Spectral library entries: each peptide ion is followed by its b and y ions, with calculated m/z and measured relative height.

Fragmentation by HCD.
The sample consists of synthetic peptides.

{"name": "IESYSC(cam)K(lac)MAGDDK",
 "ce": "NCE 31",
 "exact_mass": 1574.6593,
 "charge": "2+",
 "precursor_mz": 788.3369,
 "mass_to_charge": [147.113, 243.134, 434.188, 636.266, 330.166, 262.140, 505.225, 836.382, 470.708, 1314.534, 1142.486],
 "relInt": [999, 870, 459, 415, 334, 245, 187, 160, 42, 23, 7],
 "ion": ["y1", "b2", "y4", "y6", "b3", "y2", "y5", "y7", "b7(2+)", "b11", "b9"]}

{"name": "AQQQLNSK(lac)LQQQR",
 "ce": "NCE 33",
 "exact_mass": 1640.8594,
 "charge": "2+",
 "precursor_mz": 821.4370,
 "mass_to_charge": [1073.570, 1186.654, 959.527, 672.379, 559.295, 1314.712, 431.236, 200.103, 872.495, 1442.771, 328.162, 175.119, 303.178, 456.220, 569.304, 683.347, 721.889],
 "relInt": [999, 712, 503, 445, 438, 433, 311, 309, 264, 239, 200, 181, 167, 137, 89, 28, 18],
 "ion": ["y8", "y9", "y7", "y5", "y4", "y10", "y3", "b2", "y6", "y11", "b3", "y1", "y2", "b4", "b5", "b6", "y11(2+)"]}

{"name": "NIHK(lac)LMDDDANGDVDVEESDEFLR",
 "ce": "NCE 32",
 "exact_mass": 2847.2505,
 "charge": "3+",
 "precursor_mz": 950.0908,
 "mass_to_charge": [1024.458, 175.119, 766.373, 678.393, 895.416, 565.309, 1123.527, 1238.554, 1225.552, 288.203, 577.761, 679.341, 1154.515, 564.314, 228.134, 1337.622, 613.280, 812.360, 435.271, 365.193, 809.434, 924.461, 1623.713, 847.879, 698.812, 1039.488, 756.325, 1311.069, 520.247, 405.221, 905.392, 448.211, 1509.670, 805.859, 1725.738, 462.734, 1610.712, 1339.595, 962.906, 1511.643],
 "relInt": [999, 845, 610, 589, 545, 497, 404, 380, 311, 286, 277, 246, 238, 224, 186, 177, 163, 157, 151, 148, 148, 117, 93, 91, 85, 83, 73, 60, 53, 51, 49, 41, 38, 35, 31, 28, 28, 13, 10, 8],
 "ion": ["y8", "y1", "y6", "b5", "y7", "b4", "y9", "y10", "b10", "y2", "b9(2+)", "y5", "b9", "y4", "b2", "y11", "b10(2+)", "y14(2+)", "y3", "b3", "b6", "b7", "y14", "y15(2+)", "b12(2+)", "b8", "b13(2+)", "y22(2+)", "b8(2+)", "b6(2+)", "y16(2+)", "y7(2+)", "y13", "b14(2+)", "b15", "b7(2+)", "b14", "b11", "y17(2+)", "b13"]}

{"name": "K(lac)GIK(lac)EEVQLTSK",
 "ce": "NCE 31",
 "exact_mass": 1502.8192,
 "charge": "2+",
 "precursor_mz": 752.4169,
 "mass_to_charge": [371.229, 258.145, 1133.605, 933.489, 335.193, 234.145, 147.113, 804.446, 571.345, 1303.710, 448.277, 1246.689, 576.335, 675.404, 700.388, 928.499, 829.430, 1056.557, 623.848, 464.753, 585.324, 567.306, 1169.641, 635.848, 652.359, 415.219, 338.205, 679.364, 1270.689],
 "relInt": [999, 670, 587, 570, 410, 376, 340, 302, 233, 231, 225, 215, 203, 189, 186, 126, 126, 118, 88, 77, 48, 43, 33, 24, 24, 9, 6, 6, 4],
 "ion": ["b3", "b2", "y9", "y8", "y3", "y2", "y1", "y7", "b4", "y11", "y4", "y10", "y5", "y6", "b5", "b7", "b6", "b8", "y10(2+)", "b7(2+)", "b9(2+)", "y9(2+)", "b9", "b10(2+)", "y11(2+)", "b6(2+)", "y6(2+)", "b11(2+)", "b10"]}

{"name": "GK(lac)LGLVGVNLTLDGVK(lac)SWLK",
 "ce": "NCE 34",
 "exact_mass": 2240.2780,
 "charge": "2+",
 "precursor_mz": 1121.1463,
 "mass_to_charge": [258.145, 889.514, 428.250, 1601.890, 371.229, 533.308, 733.424, 1445.800, 1004.541, 1218.673, 1117.625, 1700.958, 541.334, 147.113, 446.276, 640.403],
 "relInt": [999, 625, 516, 454, 421, 409, 401, 321, 280, 271, 264, 218, 182, 160, 108, 90],
 "ion": ["b2", "y7", "b4", "y14", "b3", "y4", "y5", "y12", "y8", "y10", "y9", "y15", "b5", "y1", "y3", "b6"]}

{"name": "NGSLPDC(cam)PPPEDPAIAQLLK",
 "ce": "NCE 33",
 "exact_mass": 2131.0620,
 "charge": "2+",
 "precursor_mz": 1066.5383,
 "mass_to_charge": [1388.778, 853.551, 1291.726, 694.893, 646.366, 1194.673, 572.377, 373.281, 968.578, 501.340, 260.197, 597.840, 1760.889, 685.461, 880.948, 147.113, 1097.620, 1548.809, 774.908],
 "relInt": [999, 884, 680, 575, 334, 318, 147, 88, 87, 72, 72, 68, 65, 64, 61, 55, 42, 40, 38],
 "ion": ["y13", "y8", "y12", "y13(2+)", "y12(2+)", "y11", "y5", "y3", "y9", "y4", "y2", "y11(2+)", "y16", "y6", "y16(2+)", "y1", "y10", "y14", "y14(2+)"]}

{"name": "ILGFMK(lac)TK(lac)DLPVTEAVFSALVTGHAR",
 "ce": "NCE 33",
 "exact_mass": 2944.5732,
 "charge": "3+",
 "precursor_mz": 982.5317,
 "mass_to_charge": [1058.574, 911.506, 1291.697, 640.353, 175.119, 541.284, 824.474, 1654.891, 1157.643, 1178.613, 1228.680, 753.437, 227.175, 1458.770, 284.197, 762.422, 1357.722, 440.236, 884.491, 827.949],
 "relInt": [999, 676, 461, 385, 339, 313, 308, 306, 283, 267, 256, 245, 235, 182, 165, 161, 100, 85, 74, 73],
 "ion": ["y10", "y9", "b10", "y6", "y1", "y5", "y8", "y16", "y11", "b9", "y12", "y7", "b2", "y14", "b3", "b6", "y13", "y4", "y17(2+)", "y16(2+)"]}

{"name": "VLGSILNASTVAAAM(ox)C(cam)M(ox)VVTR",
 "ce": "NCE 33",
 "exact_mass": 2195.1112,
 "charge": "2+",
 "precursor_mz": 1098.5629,
 "mass_to_charge": [357.213, 470.297, 175.119, 213.160, 583.381, 270.181, 807.376, 855.493],
 "relInt": [999, 583, 405, 148, 98, 68, 63, 52],
 "ion": ["b4", "b5", "y1", "b2", "b6", "b3", "y15(2+)", "b9"]}

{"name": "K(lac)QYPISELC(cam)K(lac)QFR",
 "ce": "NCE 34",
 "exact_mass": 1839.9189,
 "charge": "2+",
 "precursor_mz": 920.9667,
 "mass_to_charge": [329.182, 1031.541, 175.119, 492.245, 322.187, 650.362],
 "relInt": [999, 780, 342, 286, 57, 38],
 "ion": ["b2", "b8", "y1", "b3", "y2", "y4"]}

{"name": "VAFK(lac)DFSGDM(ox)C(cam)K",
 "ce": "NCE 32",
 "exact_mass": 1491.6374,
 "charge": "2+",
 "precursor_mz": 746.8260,
 "mass_to_charge": [171.113, 147.113, 318.181, 780.393, 518.297, 633.324, 1039.473, 434.216, 588.239, 390.700, 520.240, 626.227, 867.425, 307.143, 569.206],
 "relInt": [999, 944, 656, 564, 212, 202, 148, 107, 99, 85, 82, 79, 43, 33, 25],
 "ion": ["b2", "y1", "b3", "b6", "b4", "b5", "b9", "b7(2+)", "y9(2+)", "b6(2+)", "b9(2+)", "y5", "b7", "y2", "y4"]}

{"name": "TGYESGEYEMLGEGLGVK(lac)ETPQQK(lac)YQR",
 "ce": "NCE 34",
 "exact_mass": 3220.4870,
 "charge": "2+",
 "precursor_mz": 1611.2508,
 "mass_to_charge": [1019.527, 1120.575, 1449.733, 175.119, 1961.993, 1775.929, 1249.615, 1249.617, 666.357, 1605.823, 466.241],
 "relInt": [999, 458, 306, 250, 239, 235, 224, 224, 223, 222, 185],
 "ion": ["y7", "y8", "y10", "y1", "y16", "y14", "y20(2+)", "y9", "y4", "y12", "y3"]}

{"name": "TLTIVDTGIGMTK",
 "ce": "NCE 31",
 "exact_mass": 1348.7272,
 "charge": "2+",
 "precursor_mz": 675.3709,
 "mass_to_charge": [215.139, 316.187, 921.471, 822.403, 436.222, 606.328, 248.160, 1135.603, 147.113, 1034.555, 568.305, 549.307, 379.201, 517.781, 1102.581],
 "relInt": [999, 401, 350, 312, 279, 189, 165, 139, 109, 101, 71, 62, 57, 24, 9],
 "ion": ["b2", "b3", "y9", "y8", "y4", "y6", "y2", "y11", "y1", "y10", "y11(2+)", "y5", "y3", "y10(2+)", "b11"]}